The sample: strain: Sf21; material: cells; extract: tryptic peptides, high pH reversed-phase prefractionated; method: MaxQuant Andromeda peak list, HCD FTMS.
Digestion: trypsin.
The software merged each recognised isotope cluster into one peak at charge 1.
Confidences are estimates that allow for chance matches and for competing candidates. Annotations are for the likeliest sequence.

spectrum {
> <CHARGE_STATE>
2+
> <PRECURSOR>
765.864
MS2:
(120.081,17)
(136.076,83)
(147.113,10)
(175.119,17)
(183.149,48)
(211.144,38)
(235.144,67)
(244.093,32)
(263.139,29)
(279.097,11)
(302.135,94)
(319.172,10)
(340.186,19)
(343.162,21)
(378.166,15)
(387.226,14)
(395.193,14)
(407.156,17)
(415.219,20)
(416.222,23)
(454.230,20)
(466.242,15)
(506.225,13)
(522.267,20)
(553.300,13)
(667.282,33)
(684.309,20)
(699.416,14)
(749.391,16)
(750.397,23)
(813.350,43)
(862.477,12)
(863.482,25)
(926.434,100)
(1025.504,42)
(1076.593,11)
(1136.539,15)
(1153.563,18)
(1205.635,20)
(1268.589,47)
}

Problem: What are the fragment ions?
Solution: y7 926.434 | immonium Y 136.076 | a2 235.144 | y10 1268.589 | y6 813.350 | y8 1025.504 | y5-17 667.282 | DQ internal 244.093 | b2 263.139 | DQV internal 343.162 | y5 684.309 | y9 1153.563 | YDQ internal 407.156 | immonium F 120.081 | y1 175.119 | b3 378.166 | y9-17 1136.539 | y4 466.242 | b4 506.225 | YD internal 279.097 | y3 319.172

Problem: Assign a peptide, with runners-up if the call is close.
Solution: VYDQVIEW(diox)FGSR (good, 90%)

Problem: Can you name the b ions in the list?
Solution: b2, b3 and b4.

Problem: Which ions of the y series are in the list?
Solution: y1, y3, y4, y5, y6, y7, y8, y9 and y10.